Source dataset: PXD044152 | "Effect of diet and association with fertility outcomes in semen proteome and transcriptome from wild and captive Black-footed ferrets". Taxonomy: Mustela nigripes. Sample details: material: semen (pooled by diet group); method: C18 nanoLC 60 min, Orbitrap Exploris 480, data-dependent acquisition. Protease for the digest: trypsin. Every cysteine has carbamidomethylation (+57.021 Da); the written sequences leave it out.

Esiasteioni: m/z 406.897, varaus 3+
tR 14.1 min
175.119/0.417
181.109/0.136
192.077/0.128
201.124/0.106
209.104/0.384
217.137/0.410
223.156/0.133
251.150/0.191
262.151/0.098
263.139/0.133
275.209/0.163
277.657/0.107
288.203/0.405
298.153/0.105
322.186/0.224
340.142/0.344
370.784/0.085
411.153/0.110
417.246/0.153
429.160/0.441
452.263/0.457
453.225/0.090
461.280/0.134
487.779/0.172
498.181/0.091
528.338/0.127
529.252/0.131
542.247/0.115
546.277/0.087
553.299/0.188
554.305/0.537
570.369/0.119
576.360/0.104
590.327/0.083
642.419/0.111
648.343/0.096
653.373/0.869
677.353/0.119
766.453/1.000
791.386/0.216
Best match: IMAHLVHELR - 99%
Mods: none | Formula: C54H91N17O13S | Calculated monoisotopic mass: 1217.6703 Da | Order taken from the database: none
Assignments: 175.119 [y1]; 181.109 [AH-CO internal]; 209.104 [AH internal]; 217.137 [a2]; 223.156 [HL-CO internal]; 251.150 [HL internal]; 277.657 [y4^2]; 288.203 [y2]; 298.153 [b3-H2O]; 322.186 [AHL internal]; 340.142 [MAH internal]; 417.246 [y3]; 452.263 [y7^2]; 453.225 [b4]; 487.779 [y8^2]; 553.299 [y9^2]; 554.305 [y4]; 653.373 [y5]; 766.453 [y6]